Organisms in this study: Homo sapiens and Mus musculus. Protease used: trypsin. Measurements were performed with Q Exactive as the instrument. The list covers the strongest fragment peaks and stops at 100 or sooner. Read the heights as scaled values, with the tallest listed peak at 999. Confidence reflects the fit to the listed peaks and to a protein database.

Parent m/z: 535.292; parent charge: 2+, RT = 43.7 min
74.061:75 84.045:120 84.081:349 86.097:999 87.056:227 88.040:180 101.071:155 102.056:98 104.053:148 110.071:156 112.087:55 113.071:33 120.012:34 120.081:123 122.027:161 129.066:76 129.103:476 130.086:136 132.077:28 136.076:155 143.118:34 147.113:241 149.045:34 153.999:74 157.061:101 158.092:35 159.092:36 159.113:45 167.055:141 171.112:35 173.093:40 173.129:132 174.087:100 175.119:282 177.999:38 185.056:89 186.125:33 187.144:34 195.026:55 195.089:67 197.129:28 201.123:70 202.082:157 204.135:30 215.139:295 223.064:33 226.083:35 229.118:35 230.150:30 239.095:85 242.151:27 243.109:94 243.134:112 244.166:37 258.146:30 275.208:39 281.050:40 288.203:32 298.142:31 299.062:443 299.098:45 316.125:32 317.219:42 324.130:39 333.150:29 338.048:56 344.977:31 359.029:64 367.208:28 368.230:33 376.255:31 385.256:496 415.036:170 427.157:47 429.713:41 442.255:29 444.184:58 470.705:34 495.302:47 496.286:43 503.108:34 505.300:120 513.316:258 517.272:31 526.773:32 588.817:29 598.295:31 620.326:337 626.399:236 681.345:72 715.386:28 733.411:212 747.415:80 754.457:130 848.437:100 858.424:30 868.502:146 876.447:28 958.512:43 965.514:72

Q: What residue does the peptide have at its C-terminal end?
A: R = arginine.

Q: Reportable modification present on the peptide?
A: No, none to report.

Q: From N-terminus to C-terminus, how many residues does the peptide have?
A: 9 residues long.

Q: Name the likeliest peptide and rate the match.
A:
#1 NSNQLQPIR (very strong)

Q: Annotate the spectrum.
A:
Imm-Q-NH3 84.045
Imm-L/I 86.097
a1+ 87.056
Imm-Q 101.071
Imm-R-NH3 112.087
y1-NH3+ 158.092
a2+ 174.087
y1+ 175.119
b2-NH3+ 185.056
b2+ 202.082
y2+ 288.203
b3-NH3+ 299.098
b3+ 316.125
y3-NH3+ 368.230
y3+ 385.256
b4-NH3+ 427.157
b4+ 444.184
y4-H2O+ 495.302
y4-NH3+ 496.286
y4+ 513.316
precursor-NH3++ 526.773
y5+ 626.399
y6+ 754.457
y7+ 868.502

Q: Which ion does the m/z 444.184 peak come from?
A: The ion observed at m/z 444.184 is b4+. It represents the first 4 residues (NSNQ), charge 1+.

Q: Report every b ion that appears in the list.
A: b2, b3 and b4.

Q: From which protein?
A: Flap endonuclease GEN homolog 1 (GEN1, Q17RS7, Homo sapiens), residues 393 to 401.

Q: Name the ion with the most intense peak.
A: m/z 86.097 is assigned as Imm-L/I, that is, the immonium ion of leucine or isoleucine.